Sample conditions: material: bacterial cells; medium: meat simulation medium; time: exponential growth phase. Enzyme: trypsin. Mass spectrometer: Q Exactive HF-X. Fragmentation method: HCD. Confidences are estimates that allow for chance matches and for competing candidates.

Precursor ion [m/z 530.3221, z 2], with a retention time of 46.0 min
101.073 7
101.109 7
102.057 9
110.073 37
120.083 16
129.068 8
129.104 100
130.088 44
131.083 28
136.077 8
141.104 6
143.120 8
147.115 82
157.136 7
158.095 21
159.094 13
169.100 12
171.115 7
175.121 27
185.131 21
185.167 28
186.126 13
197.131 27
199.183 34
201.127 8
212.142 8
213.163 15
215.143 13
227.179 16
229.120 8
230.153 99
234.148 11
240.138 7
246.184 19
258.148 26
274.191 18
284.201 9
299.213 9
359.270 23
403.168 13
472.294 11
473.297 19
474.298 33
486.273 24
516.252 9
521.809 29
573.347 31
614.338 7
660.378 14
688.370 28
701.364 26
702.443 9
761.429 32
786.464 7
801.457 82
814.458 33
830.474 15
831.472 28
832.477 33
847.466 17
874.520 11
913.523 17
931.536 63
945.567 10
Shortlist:
- KGITWDLVK: 99%
PTMs: none
Formula: C50H82N12O13
Monoisotopic mass: 1058.6124 Da
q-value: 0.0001
Measured neutral mass: 1058.630 Da
Fragment assignments:
101.109  a1
129.104  y1-H2O
130.088  y1-NH3
147.115  y1
159.094  imm. W
169.100  b2-NH3
186.126  b2
246.184  y2
299.213  b3
359.270  y3
403.168  internal TWD
474.298  y4
516.252  internal ITWD
521.809  precursor-NH3 2+
660.378  y5
701.364  b6
761.429  y6
786.464  a7
814.458  b7
874.520  y7
913.523  b8
931.536  y8